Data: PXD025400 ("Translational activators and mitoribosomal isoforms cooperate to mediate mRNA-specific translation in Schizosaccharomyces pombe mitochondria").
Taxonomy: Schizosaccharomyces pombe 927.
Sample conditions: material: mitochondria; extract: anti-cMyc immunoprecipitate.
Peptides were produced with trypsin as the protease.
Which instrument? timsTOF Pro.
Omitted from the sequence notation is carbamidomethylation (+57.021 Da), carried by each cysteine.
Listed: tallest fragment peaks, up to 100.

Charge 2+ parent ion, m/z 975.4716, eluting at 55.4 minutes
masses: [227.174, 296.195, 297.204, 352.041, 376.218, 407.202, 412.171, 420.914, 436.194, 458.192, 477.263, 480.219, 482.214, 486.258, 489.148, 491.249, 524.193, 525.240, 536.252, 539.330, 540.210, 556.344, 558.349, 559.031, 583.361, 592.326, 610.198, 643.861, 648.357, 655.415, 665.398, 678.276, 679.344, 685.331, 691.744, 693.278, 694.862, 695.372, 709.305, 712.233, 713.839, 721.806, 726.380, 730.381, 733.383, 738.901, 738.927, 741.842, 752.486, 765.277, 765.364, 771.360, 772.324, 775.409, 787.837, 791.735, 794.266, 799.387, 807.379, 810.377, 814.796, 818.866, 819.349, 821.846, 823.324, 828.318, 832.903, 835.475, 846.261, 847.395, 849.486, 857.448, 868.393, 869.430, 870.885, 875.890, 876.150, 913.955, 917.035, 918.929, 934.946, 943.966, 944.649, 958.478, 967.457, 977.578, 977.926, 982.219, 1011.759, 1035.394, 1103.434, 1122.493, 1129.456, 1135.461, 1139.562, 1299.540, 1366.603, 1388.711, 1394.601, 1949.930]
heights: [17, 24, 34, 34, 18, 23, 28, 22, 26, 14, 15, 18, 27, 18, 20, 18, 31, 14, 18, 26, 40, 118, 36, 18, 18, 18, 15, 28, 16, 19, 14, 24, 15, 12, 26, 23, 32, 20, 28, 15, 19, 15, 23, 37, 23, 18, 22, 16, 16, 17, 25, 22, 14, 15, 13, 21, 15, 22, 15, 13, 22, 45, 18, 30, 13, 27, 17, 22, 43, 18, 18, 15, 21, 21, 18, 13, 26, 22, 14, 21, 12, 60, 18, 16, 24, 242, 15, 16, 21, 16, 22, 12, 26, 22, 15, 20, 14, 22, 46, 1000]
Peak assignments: 407.202 = y3, 536.252 = y4, 823.324 = y7, 1394.601 = y12, 818.866 = y14++, 868.393 = y15++, 918.929 = y16++, 556.344 = b5, 296.195 = b3-H2O, 1949.930 = precursor
First choice: ITVKNPVVEM[Oxidation]DGDEMTR
Match probability: 90%
Mods: oxidation on M10
Elemental formula: C80H136N22O30S2
Precursor error: +2.7 ppm
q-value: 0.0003
Protein match: Probable isocitrate dehydrogenase [NADP], mitochondrial (idp1, O14254)
Residues: 35-51
Residues the ladder does not order: K4-N5, P6-M10, D11-D13, M15-R17